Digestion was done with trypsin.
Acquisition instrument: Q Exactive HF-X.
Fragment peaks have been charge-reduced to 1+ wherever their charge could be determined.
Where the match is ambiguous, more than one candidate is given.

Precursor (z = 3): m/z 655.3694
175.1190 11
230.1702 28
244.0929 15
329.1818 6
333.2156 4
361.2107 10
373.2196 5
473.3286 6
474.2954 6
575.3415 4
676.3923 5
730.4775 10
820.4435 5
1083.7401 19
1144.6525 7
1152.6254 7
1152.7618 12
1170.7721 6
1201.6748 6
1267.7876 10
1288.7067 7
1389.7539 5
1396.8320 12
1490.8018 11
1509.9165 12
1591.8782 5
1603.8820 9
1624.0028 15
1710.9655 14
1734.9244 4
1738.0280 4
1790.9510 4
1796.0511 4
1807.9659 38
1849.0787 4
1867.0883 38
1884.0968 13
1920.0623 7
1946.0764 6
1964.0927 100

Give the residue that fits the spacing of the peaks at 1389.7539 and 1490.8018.
Here the gap is 101.0479, a match for threonine (T) with its residue mass of 101.0477.

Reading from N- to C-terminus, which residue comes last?
Arginine, R.

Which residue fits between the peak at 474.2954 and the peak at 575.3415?
The gap equals 101.0461 and corresponds to threonine (T), which has a residue mass of 101.0477.

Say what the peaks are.
175.12 [y1+], 230.17 [tag ion], 333.22 [a1+], 361.21 [b1+], 373.22 [y3+], 474.30 [b2+], 575.34 [b3+], 676.39 [b4+], 730.48 [y4+], 820.44 [b6+], 1144.65 [y8+], 1201.67 [y9+], 1288.71 [y10+], 1389.75 [y11+], 1490.80 [y12+], 1591.88 [b11+], 1603.88 [y13+], 1964.09 [prec+]

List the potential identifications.
1. [TMT6plex]-MITTSGPTSEK[TMT6plex]PTR	high, 99%